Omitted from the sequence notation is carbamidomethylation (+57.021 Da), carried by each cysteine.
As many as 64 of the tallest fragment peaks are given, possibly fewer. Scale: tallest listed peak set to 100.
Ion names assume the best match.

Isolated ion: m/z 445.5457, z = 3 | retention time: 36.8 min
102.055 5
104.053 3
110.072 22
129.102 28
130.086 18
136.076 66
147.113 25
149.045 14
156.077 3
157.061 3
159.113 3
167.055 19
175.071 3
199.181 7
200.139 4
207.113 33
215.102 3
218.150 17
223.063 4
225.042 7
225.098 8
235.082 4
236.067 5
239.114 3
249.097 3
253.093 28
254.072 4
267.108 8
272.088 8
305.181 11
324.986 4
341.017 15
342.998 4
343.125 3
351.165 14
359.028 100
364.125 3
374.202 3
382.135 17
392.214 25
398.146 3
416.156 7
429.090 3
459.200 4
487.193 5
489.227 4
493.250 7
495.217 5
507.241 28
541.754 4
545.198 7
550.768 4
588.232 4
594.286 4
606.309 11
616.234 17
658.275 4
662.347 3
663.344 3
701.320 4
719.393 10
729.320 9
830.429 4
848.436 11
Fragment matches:
y1	147.11
y2	218.15
y3	305.18
y4	392.21
y5	507.24
y6	606.31
y7	719.39
y8	848.44
y9^2	493.25
y10^2	550.77
b4	487.19
b5	616.23
b6	729.32
y1-H2O	129.10
y1-NH3	130.09
y2-H2O	200.14
y4-H2O	374.20
y5-H2O	489.23
y8-H2O	830.43
y10-H2O^2	541.75
a2	207.11
a4	459.20
a6	701.32
int SS-H2O	157.06
int SS	175.07
int VD	215.10
int DH-CO	225.10
int HE-CO	239.11
int HE-H2O	249.10
int DH	253.09
int HE	267.11
int DHE-H2O	364.13
int DHE	382.14
int YDH	416.16
int DHEL	495.22
int YDHE	545.20
imm E	102.06
imm H	110.07
imm Y	136.08
Best match: AYDHELVDSSAK [very strong]
Modifications: none
Chemical formula: C57H87N15O22
Monoisotopic mass: 1333.6150 Da
Mass error: +0.2 ppm
Bond coverage: 10 of 11
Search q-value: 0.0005
Neutral mass: 1333.615 Da
Order taken from the database: A1-Y2

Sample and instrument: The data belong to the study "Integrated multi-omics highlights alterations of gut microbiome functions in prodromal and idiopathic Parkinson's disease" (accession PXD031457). Conditions of this sample: organism: human gut metagenome; material: feces; clinical group: idiopathic REM sleep behaviour disorder. The proteins underwent trypsin digestion. Data acquired on Q Exactive HF.